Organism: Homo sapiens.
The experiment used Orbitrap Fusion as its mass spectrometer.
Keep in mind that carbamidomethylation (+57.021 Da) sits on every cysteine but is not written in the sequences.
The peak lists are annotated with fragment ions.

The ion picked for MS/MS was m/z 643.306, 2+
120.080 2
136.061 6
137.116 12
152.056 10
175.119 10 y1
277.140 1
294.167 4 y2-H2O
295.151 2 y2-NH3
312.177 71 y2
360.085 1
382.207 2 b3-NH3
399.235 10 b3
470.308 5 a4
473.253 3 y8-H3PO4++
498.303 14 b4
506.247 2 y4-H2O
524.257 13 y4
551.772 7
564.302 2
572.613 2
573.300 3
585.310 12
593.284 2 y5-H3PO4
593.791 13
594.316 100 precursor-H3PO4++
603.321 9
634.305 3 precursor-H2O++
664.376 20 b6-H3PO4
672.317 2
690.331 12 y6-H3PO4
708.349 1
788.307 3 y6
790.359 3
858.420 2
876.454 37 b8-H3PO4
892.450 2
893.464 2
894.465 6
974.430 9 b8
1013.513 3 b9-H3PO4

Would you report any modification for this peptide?
Yes; phosphorylation on S6.

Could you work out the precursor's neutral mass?
The expression (m/z − 1.00728) × 2 evaluates to 1284.597 Da.

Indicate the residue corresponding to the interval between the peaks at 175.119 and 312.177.
Gap 137.058: histidine (H), residue mass 137.059.

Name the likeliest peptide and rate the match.
LERVPS(+79.97)PDHR
Match probability: 0.99
Lower-ranked matches: none close

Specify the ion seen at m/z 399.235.
m/z 399.235 is assigned as b3, that is, the first 3 residues (LER), charge 1+.

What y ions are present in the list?
y1, y2, y4 and y6.

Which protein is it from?
Pre-mRNA-splicing factor 38A (PRPF38A, Q8NAV1), residues 204 to 213.

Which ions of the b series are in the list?
b3, b4 and b8.